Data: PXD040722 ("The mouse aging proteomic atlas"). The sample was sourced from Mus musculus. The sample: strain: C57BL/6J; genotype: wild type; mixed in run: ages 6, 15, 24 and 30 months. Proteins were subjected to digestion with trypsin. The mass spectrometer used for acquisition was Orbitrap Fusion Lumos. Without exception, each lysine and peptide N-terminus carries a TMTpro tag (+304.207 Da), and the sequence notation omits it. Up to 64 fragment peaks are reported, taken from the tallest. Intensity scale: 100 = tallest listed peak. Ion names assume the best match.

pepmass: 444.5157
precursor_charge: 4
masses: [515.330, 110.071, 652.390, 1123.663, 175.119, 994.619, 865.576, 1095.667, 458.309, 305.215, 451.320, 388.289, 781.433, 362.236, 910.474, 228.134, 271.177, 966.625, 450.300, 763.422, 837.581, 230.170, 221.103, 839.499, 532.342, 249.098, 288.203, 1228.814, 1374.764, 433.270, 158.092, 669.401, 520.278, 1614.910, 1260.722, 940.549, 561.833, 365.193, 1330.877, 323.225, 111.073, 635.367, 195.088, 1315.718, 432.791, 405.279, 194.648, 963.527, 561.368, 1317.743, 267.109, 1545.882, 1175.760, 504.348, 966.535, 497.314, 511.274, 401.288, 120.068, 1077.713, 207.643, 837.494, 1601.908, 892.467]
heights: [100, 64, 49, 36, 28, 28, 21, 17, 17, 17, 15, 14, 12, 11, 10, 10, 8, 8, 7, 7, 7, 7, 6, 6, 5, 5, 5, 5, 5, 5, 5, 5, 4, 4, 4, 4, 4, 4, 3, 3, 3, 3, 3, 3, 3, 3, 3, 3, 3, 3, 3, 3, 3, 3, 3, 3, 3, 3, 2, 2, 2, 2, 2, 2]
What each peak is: 175.119 is y1+, 288.203 is y2+, 401.288 is y3+, 458.309 is y4+, 515.330 is y5+, 652.390 is y6+, 781.433 is y7+, 910.474 is y8+, 362.236 is b1+, 433.270 is b2+, 865.576 is b3+, 994.619 is b4+, 1123.663 is b5+, 1260.722 is b6+, 1317.743 is b7+, 1374.764 is b8+, 158.092 is y1-NH3+, 271.177 is y2-NH3+, 635.367 is y6-NH3+, 763.422 is y7-H2O+, 892.467 is y8-H2O+, 405.279 is a2+, 837.581 is a3+, 966.625 is a4+, 1095.667 is a5+, 195.088 is int. HG, 228.134 is int. GGL, 249.098 is int. EH-H2O, 267.109 is int. EH, 365.193 is int. HGGL, 504.348 is int. AK, 110.071 is imm H, 305.215 is intact tag, 111.073 is imm H isotope
ID: GAKEEHGGLIR
Chance of being right: 99%
Also possible: -
PTMs: only the fixed ones
Molecular formula: C65[13C]14H133N19[15N]4O22
Error: -0.5 ppm
Backbone bonds with an ion: 10 of 10
Source protein: Splicing factor U2AF 65 kDa subunit (U2af2, P26369)
Species: Mus musculus